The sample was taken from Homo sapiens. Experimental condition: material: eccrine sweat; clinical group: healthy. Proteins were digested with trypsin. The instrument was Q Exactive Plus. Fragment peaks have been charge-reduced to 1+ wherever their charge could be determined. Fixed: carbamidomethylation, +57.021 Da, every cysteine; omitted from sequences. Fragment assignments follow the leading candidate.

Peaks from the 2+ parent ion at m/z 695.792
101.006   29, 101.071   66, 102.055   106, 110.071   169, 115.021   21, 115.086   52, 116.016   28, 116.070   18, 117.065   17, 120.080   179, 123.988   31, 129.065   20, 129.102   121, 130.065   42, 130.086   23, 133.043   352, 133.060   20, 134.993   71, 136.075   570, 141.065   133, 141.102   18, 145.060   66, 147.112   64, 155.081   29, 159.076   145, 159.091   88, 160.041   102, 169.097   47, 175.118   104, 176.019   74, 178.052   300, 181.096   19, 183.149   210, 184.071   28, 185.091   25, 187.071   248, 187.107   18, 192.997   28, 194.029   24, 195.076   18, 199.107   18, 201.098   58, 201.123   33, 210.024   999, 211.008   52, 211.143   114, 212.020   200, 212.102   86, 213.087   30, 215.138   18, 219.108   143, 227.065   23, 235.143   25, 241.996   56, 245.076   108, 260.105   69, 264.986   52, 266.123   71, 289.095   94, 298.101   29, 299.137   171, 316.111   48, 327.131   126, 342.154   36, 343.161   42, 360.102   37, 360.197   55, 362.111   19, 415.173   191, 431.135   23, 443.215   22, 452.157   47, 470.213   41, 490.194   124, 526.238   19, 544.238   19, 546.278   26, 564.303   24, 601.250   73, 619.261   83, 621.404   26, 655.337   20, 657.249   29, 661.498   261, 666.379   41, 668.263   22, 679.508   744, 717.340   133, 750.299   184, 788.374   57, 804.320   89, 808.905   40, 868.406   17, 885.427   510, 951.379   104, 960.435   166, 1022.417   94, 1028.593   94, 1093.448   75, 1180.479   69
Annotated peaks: 415.173 [y3], 619.261 [y5], 750.299 [y6], 960.435 [y8], 187.071 [b2], 316.111 [b3], 431.135 [b4], 260.105 [y2-H2O], 298.101 [b3-H2O], 159.076 [a2], 101.071 [imm(Q)], 102.055 [imm(E)], 110.071 [imm(H)], 120.080 [imm(F)]
Candidates, best first:
1. ADEDPIMGFHQM | 85%
Modified residues: none | Calculated mass: 1389.5693 Da | Matched intensity: 17% | Bonds covered: 6 of 11 | From protein: Nuclear transport factor 2 (NUTF2, P61970) | Measured neutral mass: 1389.569 Da | Specificity: one end was not made by the enzyme